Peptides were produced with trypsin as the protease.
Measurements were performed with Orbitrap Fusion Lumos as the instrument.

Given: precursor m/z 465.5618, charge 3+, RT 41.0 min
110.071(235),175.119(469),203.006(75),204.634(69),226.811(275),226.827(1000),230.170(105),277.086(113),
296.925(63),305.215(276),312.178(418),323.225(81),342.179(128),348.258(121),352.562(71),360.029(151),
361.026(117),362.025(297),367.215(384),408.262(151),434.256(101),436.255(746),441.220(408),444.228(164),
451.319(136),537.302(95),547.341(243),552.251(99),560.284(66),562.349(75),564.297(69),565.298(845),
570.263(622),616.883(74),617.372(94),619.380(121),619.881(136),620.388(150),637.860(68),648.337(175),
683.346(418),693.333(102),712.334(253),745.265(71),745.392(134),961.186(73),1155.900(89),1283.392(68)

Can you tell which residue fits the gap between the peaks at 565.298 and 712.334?
The residue mass of methionine (M) with oxidation is 147.035, which matches the gap of 147.036.

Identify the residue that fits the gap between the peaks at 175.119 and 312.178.
gap=137.059; residue=histidine (H); residue mass=137.059

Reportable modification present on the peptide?
Yes, list a TMTpro tag on the N-terminus and oxidation on M3.

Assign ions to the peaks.
- 175.119: y1 +R
- 312.178: y2 +H
- 441.220: y3 +E
- 570.263: y4 +E
- 683.346: y5 +L
- 342.179: y5++
- 436.255: b1 +[TMTpro]-M
- 565.298: b2 +E
- 712.334: b3 +M[Oxidation]
- 552.251: y4-H2O
- 648.337: b3-CH4SO
- 408.262: a1
- 537.302: a2
- 444.228: parent-CH4SO+++
- 277.086: int. EM[Oxidation]
- 110.071: immonium H
- 305.215: cleaved tag

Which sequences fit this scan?
1. [TMTpro]-MEM[Oxidation]LEEHR	99%